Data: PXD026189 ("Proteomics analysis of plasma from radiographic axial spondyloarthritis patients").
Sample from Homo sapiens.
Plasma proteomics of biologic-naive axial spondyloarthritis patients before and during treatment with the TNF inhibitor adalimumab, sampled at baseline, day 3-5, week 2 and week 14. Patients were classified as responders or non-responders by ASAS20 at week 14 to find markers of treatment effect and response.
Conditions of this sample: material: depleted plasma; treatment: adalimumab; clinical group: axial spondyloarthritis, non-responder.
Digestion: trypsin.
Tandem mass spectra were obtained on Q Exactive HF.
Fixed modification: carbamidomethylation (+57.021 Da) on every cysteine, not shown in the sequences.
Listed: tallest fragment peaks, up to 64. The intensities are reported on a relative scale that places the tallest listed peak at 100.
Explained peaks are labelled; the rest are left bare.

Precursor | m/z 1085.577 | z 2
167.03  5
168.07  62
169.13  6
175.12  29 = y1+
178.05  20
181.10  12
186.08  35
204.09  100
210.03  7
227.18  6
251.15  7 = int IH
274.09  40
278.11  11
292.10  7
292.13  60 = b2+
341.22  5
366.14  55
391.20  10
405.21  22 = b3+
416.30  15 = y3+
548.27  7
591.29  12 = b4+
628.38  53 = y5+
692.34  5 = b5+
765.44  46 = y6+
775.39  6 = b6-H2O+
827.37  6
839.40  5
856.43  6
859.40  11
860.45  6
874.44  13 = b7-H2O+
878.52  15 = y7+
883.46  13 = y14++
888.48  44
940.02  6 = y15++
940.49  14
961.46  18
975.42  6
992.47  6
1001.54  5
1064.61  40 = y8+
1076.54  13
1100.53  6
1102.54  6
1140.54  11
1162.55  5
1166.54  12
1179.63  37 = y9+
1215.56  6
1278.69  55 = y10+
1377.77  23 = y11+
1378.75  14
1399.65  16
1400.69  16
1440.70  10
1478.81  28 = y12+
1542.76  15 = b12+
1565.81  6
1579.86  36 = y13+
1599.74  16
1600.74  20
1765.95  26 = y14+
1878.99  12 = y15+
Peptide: YQIWTTVVDWIHPDLKR
Confidence in the match: almost certain, 99%
Elemental formula: C103H152N26O26 | Backbone bonds with an ion: 13 of 16 | Species: Homo sapiens | Residues whose order the peaks leave open: Y1-Q2, P13-D14, L15-K16